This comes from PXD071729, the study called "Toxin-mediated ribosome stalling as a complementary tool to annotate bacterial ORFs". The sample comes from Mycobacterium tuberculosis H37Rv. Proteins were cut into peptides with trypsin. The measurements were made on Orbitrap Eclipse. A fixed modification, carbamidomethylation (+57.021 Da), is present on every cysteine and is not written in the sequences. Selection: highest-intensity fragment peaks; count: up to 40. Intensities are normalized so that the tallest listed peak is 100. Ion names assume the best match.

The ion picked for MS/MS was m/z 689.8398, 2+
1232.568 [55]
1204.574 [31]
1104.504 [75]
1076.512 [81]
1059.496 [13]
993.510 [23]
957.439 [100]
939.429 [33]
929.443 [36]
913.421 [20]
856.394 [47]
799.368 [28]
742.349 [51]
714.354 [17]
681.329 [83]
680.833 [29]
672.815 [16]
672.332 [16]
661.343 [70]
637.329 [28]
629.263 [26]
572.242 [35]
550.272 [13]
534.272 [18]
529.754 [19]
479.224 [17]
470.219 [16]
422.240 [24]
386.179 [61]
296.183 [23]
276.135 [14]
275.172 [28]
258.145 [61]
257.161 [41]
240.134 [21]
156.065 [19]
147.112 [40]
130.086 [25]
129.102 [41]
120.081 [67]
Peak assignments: 147.112 is y1 | 275.172 is y2 | 422.240 is y3 | 637.329 is y6 | 993.510 is y10 | 386.179 is b3 | 572.242 is b5 | 629.263 is b6 | 742.349 is b7 | 799.368 is b8 | 856.394 is b9 | 957.439 is b10 | 479.224 is b10^2 | 1104.504 is b11 | 1232.568 is b12 | 129.102 is y1-18 | 130.086 is y1-17 | 257.161 is y2-18 | 258.145 is y2-17 | 939.429 is b10-18 | 470.219 is b10-18^2 | 714.354 is a7 | 929.443 is a10 | 1076.512 is a11 | 1204.574 is a12 | 680.833 is precursor-18^2 | 681.329 is precursor-17^2 | 276.135 is FQ internal | 120.081 is immonium F
Sequences that fit:
* RNDGEGLGGTFQK, probability 99%
Modified residues: none; Chemical formula: C57H91N19O21; Error: +1.0 ppm; Share of listed intensity explained: 83%; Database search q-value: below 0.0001; Organism: Mycobacterium tuberculosis; Neutral mass: 1377.665 Da